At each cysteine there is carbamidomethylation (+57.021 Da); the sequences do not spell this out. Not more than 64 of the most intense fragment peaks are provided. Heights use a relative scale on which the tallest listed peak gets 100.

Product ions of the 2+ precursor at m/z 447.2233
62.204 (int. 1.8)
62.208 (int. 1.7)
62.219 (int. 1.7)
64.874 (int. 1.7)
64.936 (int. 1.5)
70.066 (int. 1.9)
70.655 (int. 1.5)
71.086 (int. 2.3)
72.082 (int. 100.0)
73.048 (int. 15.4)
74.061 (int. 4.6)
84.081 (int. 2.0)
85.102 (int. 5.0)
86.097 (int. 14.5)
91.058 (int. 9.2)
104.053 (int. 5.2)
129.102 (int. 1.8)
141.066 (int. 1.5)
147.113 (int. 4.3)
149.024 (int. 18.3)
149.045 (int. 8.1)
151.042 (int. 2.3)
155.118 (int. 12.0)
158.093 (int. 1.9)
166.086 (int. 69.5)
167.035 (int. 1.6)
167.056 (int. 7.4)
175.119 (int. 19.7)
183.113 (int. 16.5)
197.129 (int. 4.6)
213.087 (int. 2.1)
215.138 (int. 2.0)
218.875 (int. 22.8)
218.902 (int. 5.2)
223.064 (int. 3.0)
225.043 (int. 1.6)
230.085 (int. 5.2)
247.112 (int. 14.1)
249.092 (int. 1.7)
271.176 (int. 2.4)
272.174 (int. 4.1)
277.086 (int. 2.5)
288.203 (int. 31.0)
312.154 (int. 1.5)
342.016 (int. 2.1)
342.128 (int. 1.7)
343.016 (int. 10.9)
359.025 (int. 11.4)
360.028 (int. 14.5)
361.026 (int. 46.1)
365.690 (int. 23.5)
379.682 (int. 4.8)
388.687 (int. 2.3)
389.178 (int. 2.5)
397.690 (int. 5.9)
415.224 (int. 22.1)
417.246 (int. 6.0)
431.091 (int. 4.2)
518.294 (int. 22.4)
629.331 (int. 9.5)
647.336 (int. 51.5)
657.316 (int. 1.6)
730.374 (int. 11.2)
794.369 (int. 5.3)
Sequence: VM(+15.99)ETEIR
Assignment confidence: near certain, 99%
PTMs: oxidation on M2
Monoisotopic mass: 892.4324 Da
Precursor mass error: -0.4 ppm
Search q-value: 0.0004
Protein: Probable elongation factor 1-delta (eEF1delta, Q9VL18)
Protein positions: 188-194
Interpreted peaks: {"175.119": "y1", "288.203": "y2", "417.246": "y3", "518.294": "y4", "647.336": "y5", "794.369": "y6", "397.690": "y6++", "247.112": "b2", "158.093": "y1-NH3", "271.176": "y2-NH3", "629.331": "y5-H2O", "730.374": "y6-CH4SO", "365.690": "y6-CH4SO++", "388.687": "y6-H2O++", "389.178": "y6-NH3++", "183.113": "b2-CH4SO", "312.154": "b3-CH4SO", "415.224": "prec-CH4SO++", "249.092": "int. M(+15.99)E-CO", "277.086": "int. M(+15.99)E", "72.082": "imm(V)", "74.061": "imm(T)", "86.097": "imm(L/I)", "104.053": "imm(M)"}

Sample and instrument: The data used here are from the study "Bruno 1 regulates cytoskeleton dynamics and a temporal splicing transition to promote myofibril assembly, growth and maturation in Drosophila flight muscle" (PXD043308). The sample was sourced from Drosophila melanogaster. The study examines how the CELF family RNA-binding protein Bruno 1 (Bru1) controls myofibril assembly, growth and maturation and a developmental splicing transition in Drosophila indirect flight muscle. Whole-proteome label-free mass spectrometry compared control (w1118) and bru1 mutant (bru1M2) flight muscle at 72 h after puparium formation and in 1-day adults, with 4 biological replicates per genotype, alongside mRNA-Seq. Sample conditions: material: flight muscle. Digestion enzyme: trypsin. MS2 spectra: HCD, acquired on Q Exactive HF.